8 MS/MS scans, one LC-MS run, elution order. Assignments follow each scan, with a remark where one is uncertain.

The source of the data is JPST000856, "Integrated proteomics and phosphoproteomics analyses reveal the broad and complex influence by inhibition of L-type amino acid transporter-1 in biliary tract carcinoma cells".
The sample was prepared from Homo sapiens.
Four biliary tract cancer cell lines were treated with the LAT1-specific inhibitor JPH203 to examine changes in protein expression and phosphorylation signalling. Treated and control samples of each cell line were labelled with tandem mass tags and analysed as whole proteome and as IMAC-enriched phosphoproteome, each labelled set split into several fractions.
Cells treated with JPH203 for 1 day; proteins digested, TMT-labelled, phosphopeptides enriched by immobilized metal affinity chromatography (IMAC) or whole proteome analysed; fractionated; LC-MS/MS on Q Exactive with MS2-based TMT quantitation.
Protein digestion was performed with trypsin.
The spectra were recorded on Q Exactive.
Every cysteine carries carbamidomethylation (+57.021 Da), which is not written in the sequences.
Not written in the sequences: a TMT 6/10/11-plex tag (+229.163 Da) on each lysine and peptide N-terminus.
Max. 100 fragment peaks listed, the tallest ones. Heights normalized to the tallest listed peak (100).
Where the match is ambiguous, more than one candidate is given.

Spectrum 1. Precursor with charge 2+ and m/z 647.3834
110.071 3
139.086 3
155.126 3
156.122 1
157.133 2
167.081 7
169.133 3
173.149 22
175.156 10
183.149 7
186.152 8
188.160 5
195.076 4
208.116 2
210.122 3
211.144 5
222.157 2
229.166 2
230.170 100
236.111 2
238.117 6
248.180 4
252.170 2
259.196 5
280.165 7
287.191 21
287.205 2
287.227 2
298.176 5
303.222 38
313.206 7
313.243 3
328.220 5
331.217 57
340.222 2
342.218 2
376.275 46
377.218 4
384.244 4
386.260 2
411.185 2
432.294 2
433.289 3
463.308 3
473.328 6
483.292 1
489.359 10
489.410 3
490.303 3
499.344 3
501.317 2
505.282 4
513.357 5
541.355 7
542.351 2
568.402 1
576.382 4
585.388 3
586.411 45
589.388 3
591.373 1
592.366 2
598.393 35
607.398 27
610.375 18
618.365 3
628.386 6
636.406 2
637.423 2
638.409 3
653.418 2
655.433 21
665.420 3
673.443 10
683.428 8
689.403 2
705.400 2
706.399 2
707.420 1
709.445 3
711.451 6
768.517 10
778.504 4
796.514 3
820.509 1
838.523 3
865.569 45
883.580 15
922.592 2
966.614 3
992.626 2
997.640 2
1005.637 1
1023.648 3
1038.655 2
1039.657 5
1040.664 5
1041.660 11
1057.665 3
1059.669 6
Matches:
- TPIS[+79.9663]PLK | firm
Modifications: phosphorylation on S4
Calculated mass: 1292.7511 Da
Precursor error: +0.9 ppm
Peak identities: y1 = 376.275 | y2 = 489.359 | y3 = 586.411 | b1 = 331.217 | b3 = 541.355 | y3-H2O = 568.402 | y4-H3PO4 = 655.433 | y4-H3PO4(2+) = 328.220 | y5-H3PO4 = 768.517 | y6-H3PO4 = 865.569 | y6-H3PO4(2+) = 433.289 | b4-H3PO4 = 610.375 | b6-H3PO4 = 820.509 | a1 = 303.222 | a3 = 513.357 | precursor-H3PO4(2+) = 598.393 | int PI-CO = 183.149 | int PI = 211.144 | tag ion = 230.170

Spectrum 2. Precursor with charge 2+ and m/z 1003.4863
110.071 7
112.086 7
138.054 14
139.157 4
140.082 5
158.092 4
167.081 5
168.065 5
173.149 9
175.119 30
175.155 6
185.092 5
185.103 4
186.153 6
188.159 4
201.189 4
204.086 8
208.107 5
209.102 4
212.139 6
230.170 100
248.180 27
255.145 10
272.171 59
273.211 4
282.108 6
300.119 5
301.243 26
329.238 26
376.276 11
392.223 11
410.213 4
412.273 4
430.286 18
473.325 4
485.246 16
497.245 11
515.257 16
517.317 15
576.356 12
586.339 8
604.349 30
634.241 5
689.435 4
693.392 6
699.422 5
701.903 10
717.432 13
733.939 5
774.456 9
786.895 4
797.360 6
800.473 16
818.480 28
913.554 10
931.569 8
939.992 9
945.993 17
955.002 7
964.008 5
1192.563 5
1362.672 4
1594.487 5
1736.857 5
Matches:
- VTSSITIYPSDSSS[+79.9663]PR | good
- VTSSITIYPSDS[+79.9663]SSPR | speculative
- VTSSITIYPSDSS[+79.9663]SPR | speculative
Modifications: phosphorylation on S14
Calculated mass: 2004.9608 Da
Precursor error: -1.4 ppm
Peak identities (first sequence): y1 = 175.119 | y2 = 272.171 | b1 = 329.238 | b2 = 430.286 | b3 = 517.317 | b4 = 604.349 | b5 = 717.432 | b6 = 818.480 | b7 = 931.569 | y1-NH3 = 158.092 | y2-NH3 = 255.145 | y5-H3PO4 = 515.257 | b2-H2O = 412.273 | b4-H2O = 586.339 | b5-H2O = 699.422 | b6-H2O = 800.473 | b7-H2O = 913.554 | a1 = 301.243 | a4 = 576.356 | a5 = 689.435 | int PS-H2O = 167.081 | int PS = 185.092 | int PSD-H2O = 282.108 | int PSD = 300.119 | imm. R-NH3 = 112.086 | tag ion = 230.170

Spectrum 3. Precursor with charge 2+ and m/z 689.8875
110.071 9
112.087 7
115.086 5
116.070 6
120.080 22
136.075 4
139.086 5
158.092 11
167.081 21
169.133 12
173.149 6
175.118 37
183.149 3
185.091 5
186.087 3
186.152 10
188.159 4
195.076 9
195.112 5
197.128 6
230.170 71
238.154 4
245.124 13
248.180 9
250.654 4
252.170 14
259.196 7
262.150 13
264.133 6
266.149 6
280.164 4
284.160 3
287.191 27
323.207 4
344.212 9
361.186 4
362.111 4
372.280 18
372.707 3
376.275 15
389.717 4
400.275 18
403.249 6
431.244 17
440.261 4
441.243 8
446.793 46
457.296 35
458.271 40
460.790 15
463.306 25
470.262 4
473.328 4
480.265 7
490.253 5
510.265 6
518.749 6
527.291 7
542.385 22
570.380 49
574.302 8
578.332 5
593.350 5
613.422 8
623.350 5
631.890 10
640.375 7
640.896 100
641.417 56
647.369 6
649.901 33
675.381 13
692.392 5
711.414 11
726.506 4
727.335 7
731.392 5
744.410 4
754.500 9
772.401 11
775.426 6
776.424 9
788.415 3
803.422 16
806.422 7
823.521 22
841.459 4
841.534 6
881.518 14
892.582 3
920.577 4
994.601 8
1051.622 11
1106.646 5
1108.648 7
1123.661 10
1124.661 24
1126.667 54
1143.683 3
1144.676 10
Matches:
- GLGLALS[+79.9663]PVSR | firm
Modifications: phosphorylation on S7
Calculated mass: 1377.7584 Da
Precursor error: +1.5 ppm
Peak identities: y1 = 175.118 | y2 = 262.150 | y4 = 458.271 | y9(2+) = 490.253 | b1 = 287.191 | b2 = 400.275 | b3 = 457.296 | b4 = 570.380 | b5 = 641.417 | b6 = 754.500 | y1-NH3 = 158.092 | y2-NH3 = 245.124 | y4-H2O = 440.261 | y4-NH3 = 441.243 | y5-H3PO4 = 527.291 | y6-H3PO4 = 640.375 | y7-H3PO4 = 711.414 | y9-H3PO4 = 881.518 | y10-H3PO4 = 994.601 | b7-H3PO4 = 823.521 | b8-H3PO4 = 920.577 | a1 = 259.196 | a2 = 372.280 | a4 = 542.385 | a5 = 613.422 | a6 = 726.506 | precursor-H3PO4(2+) = 640.896 | int PV-CO = 169.133 | int PV = 197.128 | int PVS-H2O = 266.149 | int PVS = 284.160 | imm. R-NH3 = 112.087 | tag ion = 230.170

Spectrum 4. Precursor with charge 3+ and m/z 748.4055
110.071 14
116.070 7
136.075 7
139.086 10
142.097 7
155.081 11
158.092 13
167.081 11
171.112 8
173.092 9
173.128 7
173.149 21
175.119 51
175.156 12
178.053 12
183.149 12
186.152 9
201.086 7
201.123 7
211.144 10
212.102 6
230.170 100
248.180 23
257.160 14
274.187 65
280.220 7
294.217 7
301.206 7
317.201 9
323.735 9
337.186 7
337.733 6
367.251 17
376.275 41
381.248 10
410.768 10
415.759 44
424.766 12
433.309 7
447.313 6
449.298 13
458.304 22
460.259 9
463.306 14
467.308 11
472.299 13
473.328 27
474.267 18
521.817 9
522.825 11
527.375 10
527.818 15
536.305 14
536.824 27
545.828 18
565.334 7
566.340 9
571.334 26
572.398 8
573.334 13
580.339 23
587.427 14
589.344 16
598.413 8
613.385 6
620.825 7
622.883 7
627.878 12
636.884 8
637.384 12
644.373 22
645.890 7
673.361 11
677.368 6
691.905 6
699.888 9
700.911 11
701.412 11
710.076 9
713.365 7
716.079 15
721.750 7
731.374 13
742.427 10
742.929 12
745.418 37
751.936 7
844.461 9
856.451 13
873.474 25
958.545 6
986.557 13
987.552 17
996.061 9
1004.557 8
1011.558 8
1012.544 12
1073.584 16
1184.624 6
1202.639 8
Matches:
- KSSS[+79.9663]LESLQTAVAEVR | good
Modifications: phosphorylation on S4
Calculated mass: 2242.1976 Da
Precursor error: -1.3 ppm
Peak identities: y1 = 175.119 | y2 = 274.187 | y4 = 474.267 | y5 = 573.334 | y6 = 644.373 | y7 = 745.418 | y8 = 873.474 | y9 = 986.557 | y10 = 1073.584 | y11 = 1202.639 | b1 = 587.427 | b1(2+) = 294.217 | b2(2+) = 337.733 | b3(2+) = 381.248 | y1-NH3 = 158.092 | y2-NH3 = 257.160 | y8-NH3 = 856.451 | y11-H2O = 1184.624 | b4-H3PO4(2+) = 415.759 | b5-H3PO4(2+) = 472.299 | b6-H3PO4(2+) = 536.824 | b7-H3PO4(2+) = 580.339 | b8-H3PO4(2+) = 636.884 | b9-H3PO4(2+) = 700.911 | tag ion = 230.170 | b8-H3PO4(2+)+i = 637.384 | b9-H3PO4(2+)+i = 701.412

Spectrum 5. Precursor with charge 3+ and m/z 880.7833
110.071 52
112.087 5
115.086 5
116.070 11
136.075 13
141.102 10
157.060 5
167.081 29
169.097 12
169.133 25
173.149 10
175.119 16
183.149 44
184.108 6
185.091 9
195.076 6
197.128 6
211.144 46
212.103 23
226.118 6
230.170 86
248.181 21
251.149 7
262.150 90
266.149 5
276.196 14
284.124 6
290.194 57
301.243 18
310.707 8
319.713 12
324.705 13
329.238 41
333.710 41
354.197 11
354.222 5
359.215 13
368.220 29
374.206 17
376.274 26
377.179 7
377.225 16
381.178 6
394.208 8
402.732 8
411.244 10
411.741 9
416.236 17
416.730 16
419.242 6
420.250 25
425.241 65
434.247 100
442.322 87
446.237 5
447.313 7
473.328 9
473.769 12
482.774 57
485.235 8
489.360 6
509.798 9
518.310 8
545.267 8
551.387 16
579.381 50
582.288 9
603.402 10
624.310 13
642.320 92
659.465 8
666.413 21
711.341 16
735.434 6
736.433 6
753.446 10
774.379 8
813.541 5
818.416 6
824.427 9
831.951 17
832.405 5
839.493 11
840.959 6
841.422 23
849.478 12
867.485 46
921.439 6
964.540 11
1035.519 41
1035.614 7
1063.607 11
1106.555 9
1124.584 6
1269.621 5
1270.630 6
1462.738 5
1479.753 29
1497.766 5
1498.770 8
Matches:
- VLHSSNPVPLYAPNLS[+79.9663]PPADSR | firm
Modifications: phosphorylation on S16
Calculated mass: 2639.3312 Da
Precursor error: -1.2 ppm
Peak identities: y1 = 175.119 | y2 = 262.150 | y3 = 377.179 | y5 = 545.267 | y6 = 642.320 | b1 = 329.238 | b2 = 442.322 | b3 = 579.381 | b3(2+) = 290.194 | b4 = 666.413 | b4(2+) = 333.710 | b5 = 753.446 | b5(2+) = 377.225 | b6 = 867.485 | b6(2+) = 434.247 | b7 = 964.540 | b7(2+) = 482.774 | b8 = 1063.607 | y6-H2O = 624.310 | y7-H3PO4 = 711.341 | y8-H3PO4 = 824.427 | y10-H3PO4 = 1035.519 | y11-H3PO4 = 1106.555 | y12-H3PO4 = 1269.621 | y14-H3PO4 = 1479.753 | b4-H2O(2+) = 324.705 | b5-H2O = 735.434 | b5-H2O(2+) = 368.220 | b6-H2O = 849.478 | b6-H2O(2+) = 425.241 | b7-H2O(2+) = 473.769 | a1 = 301.243 | a3 = 551.387 | a6 = 839.493 | a8 = 1035.614 | int AP-CO = 141.102 | int AP = 169.097 | int PV-CO = 169.133 | int PL-CO = 183.149 | int NP-CO = 184.108 | int PV = 197.128 | int PL = 211.144 | int NP = 212.103 | int LH = 251.149 | int PPA = 266.149 | int PAD = 284.124 | int PLY = 374.206 | int PPAD = 381.178 | imm. H = 110.071 | imm. R-NH3 = 112.087 | imm. Y = 136.075 | tag ion = 230.170 | y12-H3PO4+i = 1270.630

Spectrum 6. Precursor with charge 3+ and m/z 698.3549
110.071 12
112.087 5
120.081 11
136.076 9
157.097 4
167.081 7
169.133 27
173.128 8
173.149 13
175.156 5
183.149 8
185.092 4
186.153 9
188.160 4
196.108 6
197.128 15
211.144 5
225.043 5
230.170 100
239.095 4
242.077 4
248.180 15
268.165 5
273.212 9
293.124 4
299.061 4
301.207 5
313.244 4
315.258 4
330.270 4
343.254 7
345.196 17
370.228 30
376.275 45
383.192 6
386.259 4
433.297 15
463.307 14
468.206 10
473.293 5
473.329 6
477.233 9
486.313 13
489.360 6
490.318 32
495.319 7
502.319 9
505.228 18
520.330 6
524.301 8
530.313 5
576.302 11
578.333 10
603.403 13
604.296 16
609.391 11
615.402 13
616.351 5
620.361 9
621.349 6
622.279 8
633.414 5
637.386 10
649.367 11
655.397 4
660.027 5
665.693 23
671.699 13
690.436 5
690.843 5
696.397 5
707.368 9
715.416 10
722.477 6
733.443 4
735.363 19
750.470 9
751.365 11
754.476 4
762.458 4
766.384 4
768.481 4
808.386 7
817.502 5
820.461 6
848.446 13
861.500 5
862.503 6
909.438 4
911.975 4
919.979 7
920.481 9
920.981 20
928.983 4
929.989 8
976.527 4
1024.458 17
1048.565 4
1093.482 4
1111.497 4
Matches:
- DCVFGTDSLRLS[+79.9663]GK | tentative
- DCVFGTDS[+79.9663]LRLSGK | tentative
Peak identities (first sequence): y1 = 376.275 | y2 = 433.297 | b1 = 345.196 | b2 = 505.228 | b3 = 604.296 | b4 = 751.365 | b5 = 808.386 | b6 = 909.438 | b7 = 1024.458 | b8 = 1111.497 | b10(2+) = 690.843 | y3-H3PO4 = 502.319 | y4-H3PO4 = 615.402 | y5-H3PO4(2+) = 386.259 | y7-H3PO4(2+) = 486.313 | y11-H3PO4(2+) = 696.397 | b8-H2O = 1093.482 | a2 = 477.233 | a3 = 576.302 | precursor-H3PO4(3+) = 665.693 | imm. R-NH3 = 112.087 | imm. F = 120.081 | tag ion = 230.170

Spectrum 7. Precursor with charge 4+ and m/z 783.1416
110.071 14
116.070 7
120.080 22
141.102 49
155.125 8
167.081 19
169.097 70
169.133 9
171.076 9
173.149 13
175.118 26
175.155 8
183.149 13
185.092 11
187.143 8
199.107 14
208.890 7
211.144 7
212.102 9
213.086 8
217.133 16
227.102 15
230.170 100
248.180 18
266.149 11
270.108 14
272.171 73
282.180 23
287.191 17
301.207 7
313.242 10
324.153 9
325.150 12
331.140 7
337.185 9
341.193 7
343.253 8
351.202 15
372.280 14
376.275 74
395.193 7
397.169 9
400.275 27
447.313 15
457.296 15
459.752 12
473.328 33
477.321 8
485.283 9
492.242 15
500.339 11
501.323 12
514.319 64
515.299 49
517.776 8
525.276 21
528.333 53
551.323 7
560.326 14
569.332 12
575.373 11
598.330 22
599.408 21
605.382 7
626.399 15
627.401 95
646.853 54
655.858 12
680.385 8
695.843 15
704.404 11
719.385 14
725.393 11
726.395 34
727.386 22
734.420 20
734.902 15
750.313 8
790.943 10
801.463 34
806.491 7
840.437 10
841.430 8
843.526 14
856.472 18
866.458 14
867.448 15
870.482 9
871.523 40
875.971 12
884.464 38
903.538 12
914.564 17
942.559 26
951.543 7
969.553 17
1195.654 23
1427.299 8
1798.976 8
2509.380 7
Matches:
- GLNPDGTPALSTLGGFS[+79.9663]PASKPSS[+79.9663]PR | fair
- GLNPDGTPALS[+79.9663]TLGGFSPASKPSS[+79.9663]PR | speculative
- GLNPDGTPALST[+79.9663]LGGFSPASKPSS[+79.9663]PR | speculative
Peak identities (first sequence): y1 = 175.118 | y2 = 272.171 | b1 = 287.191 | b2 = 400.275 | b3 = 514.319 | b5 = 726.395 | b7 = 884.464 | y3-H3PO4 = 341.193 | y5-H3PO4 = 525.276 | y7-H3PO4(2+) = 485.283 | y9-H3PO4(2+) = 569.332 | b7-H2O = 866.458 | a2 = 372.280 | a7 = 856.472 | int PDG = 270.108 | int PAL = 282.180 | imm. F = 120.080 | tag ion = 230.170

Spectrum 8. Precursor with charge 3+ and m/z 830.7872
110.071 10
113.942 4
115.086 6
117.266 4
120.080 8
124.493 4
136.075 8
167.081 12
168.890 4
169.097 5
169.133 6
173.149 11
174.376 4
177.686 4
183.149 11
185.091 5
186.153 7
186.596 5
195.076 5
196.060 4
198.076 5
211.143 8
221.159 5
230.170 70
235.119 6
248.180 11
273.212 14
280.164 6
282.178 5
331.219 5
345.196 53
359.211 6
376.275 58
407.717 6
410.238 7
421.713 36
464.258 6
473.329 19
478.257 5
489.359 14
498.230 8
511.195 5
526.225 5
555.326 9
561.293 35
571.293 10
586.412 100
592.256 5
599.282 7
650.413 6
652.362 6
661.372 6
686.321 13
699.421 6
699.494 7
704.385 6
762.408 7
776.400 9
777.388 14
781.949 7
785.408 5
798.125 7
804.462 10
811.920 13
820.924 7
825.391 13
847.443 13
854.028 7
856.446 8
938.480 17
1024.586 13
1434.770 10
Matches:
- DPEDRIPS[+79.9663]PLGYAAIPIK | firm
Modifications: phosphorylation on S8
Calculated mass: 2489.3337 Da
Precursor error: +2.4 ppm
Peak identities: y1 = 376.275 | y2 = 489.359 | y3 = 586.412 | y4 = 699.494 | b1 = 345.196 | b3 = 571.293 | b4 = 686.321 | b5(2+) = 421.713 | b6(2+) = 478.257 | b12(2+) = 825.391 | y14-H3PO4(2+) = 854.028 | y17-H3PO4(2+) = 1024.586 | b6-NH3 = 938.480 | b8-H3PO4(2+) = 561.293 | b12-H3PO4(2+) = 776.400 | b13-H3PO4(2+) = 811.920 | b14-H3PO4(2+) = 847.443 | precursor-H3PO4(3+) = 798.125 | int IP-CO = 183.149 | int IP = 211.143 | int PEDR = 498.230 | imm. Y = 136.075 | tag ion = 230.170